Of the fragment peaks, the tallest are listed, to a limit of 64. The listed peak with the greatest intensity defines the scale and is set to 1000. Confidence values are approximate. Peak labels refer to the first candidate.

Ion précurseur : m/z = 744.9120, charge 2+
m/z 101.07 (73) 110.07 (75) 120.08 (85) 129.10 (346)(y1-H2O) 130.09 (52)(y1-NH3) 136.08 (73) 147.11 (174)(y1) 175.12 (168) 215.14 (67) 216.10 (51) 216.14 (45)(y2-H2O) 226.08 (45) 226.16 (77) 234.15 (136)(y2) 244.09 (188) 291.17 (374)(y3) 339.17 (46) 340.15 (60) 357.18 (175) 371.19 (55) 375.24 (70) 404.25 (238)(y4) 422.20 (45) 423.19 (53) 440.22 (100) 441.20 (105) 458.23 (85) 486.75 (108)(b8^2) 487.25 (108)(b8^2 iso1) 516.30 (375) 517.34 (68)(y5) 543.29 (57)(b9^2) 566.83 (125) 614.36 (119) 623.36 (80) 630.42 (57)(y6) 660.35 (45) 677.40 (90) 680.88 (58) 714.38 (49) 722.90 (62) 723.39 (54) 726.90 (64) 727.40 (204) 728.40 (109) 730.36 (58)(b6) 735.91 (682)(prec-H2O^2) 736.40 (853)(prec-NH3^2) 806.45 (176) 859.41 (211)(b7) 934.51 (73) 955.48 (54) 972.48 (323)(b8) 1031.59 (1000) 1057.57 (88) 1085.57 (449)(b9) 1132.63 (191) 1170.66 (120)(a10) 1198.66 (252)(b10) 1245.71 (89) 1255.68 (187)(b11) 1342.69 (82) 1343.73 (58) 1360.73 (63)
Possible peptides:
#1 LAREEMELLLGSK: 99%
Elemental formula: C64H113N17O21S | Theoretical neutral mass: 1487.8018 Da | Error: +5.2 ppm | Intensity explained: 49% | Cleavages seen: 7 of 12 | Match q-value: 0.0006 | Neutral mass: 1487.809 Da | Stretches of unproven order: L1-M6

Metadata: The sample material stems from Desulfofundulus sp. TPOSR. Experimental condition: strain: TPOSR (DSM 110707); genome: GCF_011393055.1; material: cells; treatment: lactate (20 mM) as electron donor; time: mid-exponential phase. enzyme=trypsin. The fragmentation method was HCD, and the measurements were made on Orbitrap Exploris 480.